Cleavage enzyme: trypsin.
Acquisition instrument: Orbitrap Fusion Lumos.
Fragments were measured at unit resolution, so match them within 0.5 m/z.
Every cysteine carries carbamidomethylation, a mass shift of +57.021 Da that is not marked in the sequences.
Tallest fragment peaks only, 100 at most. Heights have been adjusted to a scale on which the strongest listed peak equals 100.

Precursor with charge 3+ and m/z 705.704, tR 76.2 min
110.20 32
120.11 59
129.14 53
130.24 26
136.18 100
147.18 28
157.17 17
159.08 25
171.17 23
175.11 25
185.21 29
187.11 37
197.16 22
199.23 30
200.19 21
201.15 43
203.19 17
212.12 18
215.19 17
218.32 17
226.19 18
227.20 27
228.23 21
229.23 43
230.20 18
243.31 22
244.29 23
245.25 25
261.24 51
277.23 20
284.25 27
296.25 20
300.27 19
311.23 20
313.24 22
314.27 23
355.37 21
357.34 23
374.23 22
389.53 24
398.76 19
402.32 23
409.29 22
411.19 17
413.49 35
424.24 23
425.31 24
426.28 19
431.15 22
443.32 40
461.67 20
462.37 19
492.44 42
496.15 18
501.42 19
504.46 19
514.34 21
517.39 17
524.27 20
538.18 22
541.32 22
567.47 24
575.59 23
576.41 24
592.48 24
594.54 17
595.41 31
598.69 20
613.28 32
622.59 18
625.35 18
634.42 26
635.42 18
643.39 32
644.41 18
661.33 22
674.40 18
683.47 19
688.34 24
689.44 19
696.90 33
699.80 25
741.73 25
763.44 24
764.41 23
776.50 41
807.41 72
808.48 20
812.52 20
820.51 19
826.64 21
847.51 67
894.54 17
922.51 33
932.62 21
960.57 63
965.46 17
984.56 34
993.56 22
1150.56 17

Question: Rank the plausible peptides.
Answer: KIIHPM(ox)GEIDAMEFLINK
Posterior probability: 0.99

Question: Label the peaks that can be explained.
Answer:
- Imm-H, 110.20
- Imm-F, 120.11
- y1-H2O, 129.14
- y1, 147.18
- y2, 261.24
- b3, 355.37
- y3, 374.23
- b4, 492.44
- y5, 634.42
- b13++, 741.73
- y6, 763.44
- b7-NH3, 776.50
- y14++, 812.52
- y7, 894.54
- b8, 922.51
- y8, 965.46
- b10, 1150.56

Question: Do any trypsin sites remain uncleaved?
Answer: Missed cleavage count: 1; located after K1.